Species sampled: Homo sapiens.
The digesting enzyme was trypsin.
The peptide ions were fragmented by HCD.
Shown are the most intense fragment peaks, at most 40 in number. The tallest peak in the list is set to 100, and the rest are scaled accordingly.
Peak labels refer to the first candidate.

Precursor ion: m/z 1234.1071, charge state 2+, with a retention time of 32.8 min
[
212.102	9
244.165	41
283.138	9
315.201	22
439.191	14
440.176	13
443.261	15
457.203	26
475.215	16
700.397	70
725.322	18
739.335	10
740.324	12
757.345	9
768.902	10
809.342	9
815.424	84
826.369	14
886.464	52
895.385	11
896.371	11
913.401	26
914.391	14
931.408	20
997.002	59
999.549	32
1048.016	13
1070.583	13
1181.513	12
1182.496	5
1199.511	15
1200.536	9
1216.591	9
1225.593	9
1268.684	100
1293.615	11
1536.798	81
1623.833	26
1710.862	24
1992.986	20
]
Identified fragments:
y(2) +PK: 244.17
y(3) +A: 315.20
y(4) +Q: 443.26
y(7) +GTV: 700.40
y(8) +N[Deamidated]: 815.42
y(9) +A: 886.46
y(10) +L: 999.55
y(11) +A: 1070.58
y(13) +PT: 1268.68
y(16) +PGN: 1536.80
y(16) 2+: 768.90
y(17) +S: 1623.83
y(18) +S: 1710.86
y(21) +PNA: 1992.99
y(21) 2+: 997.00
b(5): 475.22
b(8) +PNA: 757.35
b(10) +SS: 931.41
b(5)-H2O: 457.20
b(8)-H2O: 739.34
b(8)-NH3: 740.32
b(9)-H2O: 826.37
b(10)-H2O: 913.40
b(10)-NH3: 914.39
b(13)-H2O: 1181.51
b(13)-NH3: 1182.50
p-NH3 2+: 1225.59
internal PN: 212.10
internal PNA: 283.14
Match: GTSQTPNASSPGNPTALAN[Deamidated]GTVQAPK, 0.99
Modified residues: deamidation on N19
Calculated monoisotopic mass: 2466.1987 Da
Error: +0.4 ppm
Cleavages seen: 13 of 25
Source protein: Lysophospholipid acyltransferase LPCAT4 (LPCAT4, Q643R3)
Position in protein: 495-520
Species: Homo sapiens
Residues the ladder does not order: G1-T5, P6-A8, P11-N13, P14-T15, G20-V22, P25-K26